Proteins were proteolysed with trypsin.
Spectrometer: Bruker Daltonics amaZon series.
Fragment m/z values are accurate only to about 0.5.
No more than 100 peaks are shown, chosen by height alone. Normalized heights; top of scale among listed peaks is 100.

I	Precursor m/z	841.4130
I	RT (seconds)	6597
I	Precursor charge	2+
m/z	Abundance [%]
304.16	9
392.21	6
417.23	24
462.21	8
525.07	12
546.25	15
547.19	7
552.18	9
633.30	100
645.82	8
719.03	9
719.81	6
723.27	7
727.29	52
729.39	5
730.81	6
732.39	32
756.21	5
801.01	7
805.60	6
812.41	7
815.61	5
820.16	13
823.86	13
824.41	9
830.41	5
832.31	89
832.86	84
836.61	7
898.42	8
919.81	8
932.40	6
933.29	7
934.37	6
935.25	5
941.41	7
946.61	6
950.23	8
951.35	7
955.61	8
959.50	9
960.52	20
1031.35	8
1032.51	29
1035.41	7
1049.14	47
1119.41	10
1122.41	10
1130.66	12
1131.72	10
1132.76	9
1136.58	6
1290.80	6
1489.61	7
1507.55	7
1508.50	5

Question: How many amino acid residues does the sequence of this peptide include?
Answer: 15 residues in total.

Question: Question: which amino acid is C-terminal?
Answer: Arginine, R.

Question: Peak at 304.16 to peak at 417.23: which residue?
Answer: The two peaks differ by 113.07; this matches leucine or isoleucine (L/I), residue mass 113.08.

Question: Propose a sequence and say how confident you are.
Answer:
- LDYC(+57.02)GNGGLVSELER (confidence 0.99)

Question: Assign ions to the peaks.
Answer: 304.16 is y2; 392.21 is b3; 417.23 is y3; 546.25 is y4; 547.19 is y4 13C; 552.18 is b4; 633.30 is y5; 645.82 is y12²⁺; 723.27 is b6; 727.29 is y13²⁺; 732.39 is y6; 832.31 is precursor-H2O²⁺; 932.40 is b9-H2O; 933.29 is b9-NH3; 941.41 is y9-H2O; 959.50 is y9; 1031.35 is b10-H2O; 1032.51 is b10-NH3; 1119.41 is b11-NH3; 1130.66 is y11; 1131.72 is y11 13C; 1136.58 is b11; 1489.61 is b14-H2O; 1507.55 is b14; 1508.50 is b14 13C

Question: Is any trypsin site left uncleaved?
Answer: Zero missed sites.

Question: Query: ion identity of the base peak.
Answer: What appears at m/z 633.30 is y5, namely the last 5 residues (SELER), charge 1+.